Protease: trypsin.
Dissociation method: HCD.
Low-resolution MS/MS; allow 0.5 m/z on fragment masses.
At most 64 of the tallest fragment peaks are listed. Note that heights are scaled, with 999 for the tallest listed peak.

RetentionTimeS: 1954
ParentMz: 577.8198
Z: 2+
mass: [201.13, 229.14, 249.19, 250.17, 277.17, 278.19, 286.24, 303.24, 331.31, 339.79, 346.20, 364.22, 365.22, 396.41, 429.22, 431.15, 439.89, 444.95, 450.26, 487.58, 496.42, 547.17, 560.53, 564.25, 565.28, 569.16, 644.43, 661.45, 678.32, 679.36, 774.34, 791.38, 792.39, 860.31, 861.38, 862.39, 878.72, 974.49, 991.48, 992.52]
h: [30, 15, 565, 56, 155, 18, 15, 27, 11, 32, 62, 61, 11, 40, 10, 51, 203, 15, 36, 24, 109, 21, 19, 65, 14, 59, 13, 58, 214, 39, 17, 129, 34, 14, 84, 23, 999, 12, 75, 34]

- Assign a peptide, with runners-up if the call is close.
  YLSLNNFKR (prob. 0.99)

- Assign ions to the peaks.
    249.19 a2
  277.17 b2
  303.24 y2
  339.79 y5^2+
  346.20 b3-18
  364.22 b3
  365.22 b3 13C
  396.41 y6^2+
  439.89 y7^2+
  450.26 y3
  496.42 y8^2+
  564.25 y4
  565.28 y4 13C
  661.45 y5-17
  678.32 y5
  679.36 y5 13C
  791.38 y6
  792.39 y6 13C
  861.38 y7-17
  862.39 y7-17 13C
  991.48 y8
  992.52 y8 13C

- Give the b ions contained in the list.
  b2 and b3.

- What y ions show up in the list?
  y2, y3, y4, y5, y6, y7 and y8.